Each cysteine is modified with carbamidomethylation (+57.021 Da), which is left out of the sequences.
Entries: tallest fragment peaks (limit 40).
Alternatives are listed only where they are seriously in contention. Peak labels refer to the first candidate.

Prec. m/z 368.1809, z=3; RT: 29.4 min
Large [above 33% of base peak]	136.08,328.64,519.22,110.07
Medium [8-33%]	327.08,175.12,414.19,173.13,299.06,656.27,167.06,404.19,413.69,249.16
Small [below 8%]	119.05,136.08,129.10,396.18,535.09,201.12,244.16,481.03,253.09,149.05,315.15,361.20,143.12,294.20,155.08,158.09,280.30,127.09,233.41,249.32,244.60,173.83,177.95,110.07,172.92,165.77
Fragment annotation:
y1 +R 175.12
y3 +ND 404.19
y4 +D 519.22
y5 +H 656.27
y5^2 328.64
y7^2 +GL 413.69
y1-NH3 158.09
a2 249.16
internal HD 253.09
Imm-H 110.07
Imm-Y 136.08
Likeliest peptide: YLGLHDNDR
Estimated probability: 99%
Chemical formula: C47H71N15O16
Theoretical neutral mass: 1101.5203 Da
Precursor error: +0.5 ppm
Bond coverage: 5 of 8

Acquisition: The sample material stems from Homo sapiens. Fragment ions were generated by HCD.